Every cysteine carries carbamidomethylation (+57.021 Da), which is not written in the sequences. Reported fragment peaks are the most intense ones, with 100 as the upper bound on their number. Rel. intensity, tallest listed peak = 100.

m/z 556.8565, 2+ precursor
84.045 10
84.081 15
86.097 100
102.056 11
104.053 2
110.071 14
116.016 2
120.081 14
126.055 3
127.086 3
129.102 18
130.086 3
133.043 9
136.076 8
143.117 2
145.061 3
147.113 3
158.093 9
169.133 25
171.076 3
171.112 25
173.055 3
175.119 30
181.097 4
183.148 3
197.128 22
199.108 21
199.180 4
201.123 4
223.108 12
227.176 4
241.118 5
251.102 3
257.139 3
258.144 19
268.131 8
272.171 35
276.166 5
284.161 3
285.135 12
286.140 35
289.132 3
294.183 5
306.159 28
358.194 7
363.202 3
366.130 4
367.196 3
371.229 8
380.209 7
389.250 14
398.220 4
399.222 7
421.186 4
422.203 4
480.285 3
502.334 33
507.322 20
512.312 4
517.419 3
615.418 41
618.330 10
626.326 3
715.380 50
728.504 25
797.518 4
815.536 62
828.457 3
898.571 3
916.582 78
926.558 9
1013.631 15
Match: VPTSLLLLTR
Confidence: 99%
Close rivals: n/a
Modifications: none; Protein's organism: Dreissena polymorpha; Measured neutral mass: 1111.698 Da; Order not shown by the fragments: none
Annotation:
| m/z | ion |
|---|---|
| 175.12 | y1+ |
| 276.17 | y2+ |
| 389.25 | y3+ |
| 502.33 | y4+ |
| 615.42 | y5+ |
| 728.50 | y6+ |
| 815.54 | y7+ |
| 916.58 | y8+ |
| 1013.63 | y9+ |
| 507.32 | y9++ |
| 197.13 | b2+ |
| 158.09 | y1-NH3+ |
| 797.52 | y7-H2O+ |
| 898.57 | y8-H2O+ |
| 367.20 | b4-H2O+ |
| 480.29 | b5-H2O+ |
| 169.13 | a2+ |
| 171.11 | internal PT-CO |
| 181.10 | internal PT-H2O |
| 199.11 | internal PT |
| 199.18 | internal LL-CO |
| 201.12 | internal SL |
| 227.18 | internal LL |
| 86.10 | L/I immonium |
Likely interfering peptide: DGLLPPVMSGK, 2+, precursor 557.30. Ions: y1+ 147.11, b2+ 173.06, b3+ 286.14, b4+ 399.22, y4+ 422.20, y6+ 618.33, y7+ 715.38

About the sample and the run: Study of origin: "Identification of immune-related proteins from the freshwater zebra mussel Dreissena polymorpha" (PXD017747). The sample under study is from Dreissena polymorpha. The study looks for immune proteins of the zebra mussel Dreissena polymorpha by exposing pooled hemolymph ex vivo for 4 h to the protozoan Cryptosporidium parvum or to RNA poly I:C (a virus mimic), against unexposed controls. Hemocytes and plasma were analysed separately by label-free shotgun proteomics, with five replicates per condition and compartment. The digesting enzyme was trypsin. Mass spectrometer: Q Exactive HF.